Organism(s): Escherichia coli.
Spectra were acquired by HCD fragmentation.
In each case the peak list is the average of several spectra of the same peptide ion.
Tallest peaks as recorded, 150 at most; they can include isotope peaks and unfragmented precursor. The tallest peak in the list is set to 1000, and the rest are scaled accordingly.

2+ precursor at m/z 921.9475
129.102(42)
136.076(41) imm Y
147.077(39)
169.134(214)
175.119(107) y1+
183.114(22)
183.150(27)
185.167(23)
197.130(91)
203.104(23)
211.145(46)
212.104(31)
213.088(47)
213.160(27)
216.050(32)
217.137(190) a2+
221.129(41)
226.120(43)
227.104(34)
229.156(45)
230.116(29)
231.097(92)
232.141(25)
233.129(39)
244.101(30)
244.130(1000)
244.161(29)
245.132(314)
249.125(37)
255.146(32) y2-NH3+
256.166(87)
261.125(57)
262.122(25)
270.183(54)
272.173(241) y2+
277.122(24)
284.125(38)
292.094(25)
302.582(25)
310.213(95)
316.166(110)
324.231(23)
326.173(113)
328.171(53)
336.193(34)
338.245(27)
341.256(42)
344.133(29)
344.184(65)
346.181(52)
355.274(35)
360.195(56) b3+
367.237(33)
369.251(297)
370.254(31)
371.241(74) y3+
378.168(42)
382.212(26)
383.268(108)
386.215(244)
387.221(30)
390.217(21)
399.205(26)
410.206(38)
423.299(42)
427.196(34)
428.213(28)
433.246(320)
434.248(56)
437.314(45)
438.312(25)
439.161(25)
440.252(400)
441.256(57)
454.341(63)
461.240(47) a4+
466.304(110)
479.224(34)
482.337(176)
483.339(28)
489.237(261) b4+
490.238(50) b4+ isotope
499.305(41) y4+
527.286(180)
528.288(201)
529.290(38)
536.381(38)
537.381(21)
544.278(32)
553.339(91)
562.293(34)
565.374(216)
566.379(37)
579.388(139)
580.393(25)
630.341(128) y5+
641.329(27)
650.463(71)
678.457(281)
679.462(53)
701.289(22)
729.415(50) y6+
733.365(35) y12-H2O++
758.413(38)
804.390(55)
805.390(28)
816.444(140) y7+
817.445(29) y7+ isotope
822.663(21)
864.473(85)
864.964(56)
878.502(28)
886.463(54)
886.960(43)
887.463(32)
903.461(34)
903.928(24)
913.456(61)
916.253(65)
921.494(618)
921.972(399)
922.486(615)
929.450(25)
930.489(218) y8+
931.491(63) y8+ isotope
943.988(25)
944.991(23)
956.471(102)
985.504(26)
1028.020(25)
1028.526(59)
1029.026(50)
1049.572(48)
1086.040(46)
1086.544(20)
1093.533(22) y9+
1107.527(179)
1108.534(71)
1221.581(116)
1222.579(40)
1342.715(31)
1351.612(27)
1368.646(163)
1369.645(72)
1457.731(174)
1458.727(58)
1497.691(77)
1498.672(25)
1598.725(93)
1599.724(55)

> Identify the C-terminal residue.
It is arginine (R).

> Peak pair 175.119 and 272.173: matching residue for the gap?
The interval measures 97.054 and matches proline (P), residue mass 97.053.

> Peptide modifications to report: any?
Modified: yes (methylation on T3).

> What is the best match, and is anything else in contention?
1) LMT(+14.02)EFNYNSVMQVPR (98%)

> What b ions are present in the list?
b3 and b4.

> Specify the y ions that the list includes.
y1, y2, y3, y4, y5, y6, y7, y8 and y9.